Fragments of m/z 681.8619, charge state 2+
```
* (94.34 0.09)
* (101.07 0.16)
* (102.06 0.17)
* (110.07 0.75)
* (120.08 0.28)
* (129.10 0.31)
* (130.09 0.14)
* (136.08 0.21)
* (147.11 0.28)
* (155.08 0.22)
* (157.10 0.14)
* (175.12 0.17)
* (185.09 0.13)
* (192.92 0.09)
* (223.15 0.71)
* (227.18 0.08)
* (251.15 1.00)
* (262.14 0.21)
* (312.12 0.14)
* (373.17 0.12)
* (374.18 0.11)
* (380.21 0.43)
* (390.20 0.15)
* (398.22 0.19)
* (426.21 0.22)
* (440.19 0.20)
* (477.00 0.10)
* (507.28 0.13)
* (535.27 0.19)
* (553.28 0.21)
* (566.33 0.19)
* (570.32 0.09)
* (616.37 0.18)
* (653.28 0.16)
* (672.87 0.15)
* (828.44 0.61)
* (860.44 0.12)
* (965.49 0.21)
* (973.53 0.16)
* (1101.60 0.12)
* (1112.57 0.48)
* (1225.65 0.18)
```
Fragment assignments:
101.07	imm(Q)
110.07	imm(H)
120.08	imm(F)
129.10	y(1)-H2O
130.09	y(1)-NH3
147.11	y(1)
223.15	a(2)
227.18	int. LL
251.15	b(2)
262.14	y(2)
373.17	y(3)-NH3
374.18	b(6)^2+
380.21	b(3)-H2O
390.20	y(3)
398.22	b(3)
535.27	b(4)
616.37	y(5)
828.44	y(7)
860.44	b(7)
965.49	y(8)
973.53	b(8)
1112.57	y(9)
1225.65	y(10)
Candidates:
* HLFHPDLLQDK | 0.99
Modified residues: none
Theoretical neutral mass: 1361.7092 Da
Mass error: +0.0 ppm
Explained intensity: 71%
From protein: Peroxisomal 2,4-dienoyl-CoA reductase [(3E)-enoyl-CoA-producing] (DECR2, Q3ZBW6)
Protein's organism: Bos taurus

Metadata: Sample origin: Bos taurus. Sample conditions: strain: German Holstein; material: kidney cortex and medulla; medium: total mixed ration, 15% crude protein. Cleavage enzyme: trypsin. Instrument = Q Exactive HF.